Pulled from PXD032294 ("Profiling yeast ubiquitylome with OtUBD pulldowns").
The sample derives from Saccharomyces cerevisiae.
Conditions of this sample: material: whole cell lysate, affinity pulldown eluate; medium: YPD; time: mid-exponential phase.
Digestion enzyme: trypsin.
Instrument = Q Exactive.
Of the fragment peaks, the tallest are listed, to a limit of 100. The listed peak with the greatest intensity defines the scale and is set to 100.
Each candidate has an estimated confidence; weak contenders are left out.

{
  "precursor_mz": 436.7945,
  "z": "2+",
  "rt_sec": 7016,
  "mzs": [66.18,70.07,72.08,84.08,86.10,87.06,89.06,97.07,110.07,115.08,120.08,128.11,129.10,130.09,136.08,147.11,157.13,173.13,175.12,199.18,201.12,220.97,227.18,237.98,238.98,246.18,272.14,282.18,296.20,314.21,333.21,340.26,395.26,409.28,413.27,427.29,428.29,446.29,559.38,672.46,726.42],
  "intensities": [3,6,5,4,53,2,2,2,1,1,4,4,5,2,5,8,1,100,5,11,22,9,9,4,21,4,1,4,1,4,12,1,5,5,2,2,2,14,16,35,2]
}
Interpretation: SILLLSVK 99%
PTMs: none
Formula: C41H77N9O11
Precursor mass error: +0.2 ppm
Explained intensity: 79%
Bond coverage: 6 of 7
Precursor neutral mass: 871.574 Da
Order taken from the database: S1-I2
Assignments: immonium V 72.08; immonium K-NH3 84.08; immonium L/I 86.10; y1-H2O 129.10; y1-NH3 130.09; y1 147.11; a2 173.13; int. IL-CO 199.18; b2 201.12; int. IL 227.18; y2 246.18; b3-H2O 296.20; b3 314.21; y3 333.21; int. ILL 340.26; b4-H2O 409.28; int. LLSV 413.27; b4 427.29; y4-H2O 428.29; y4 446.29; y5 559.38; y6 672.46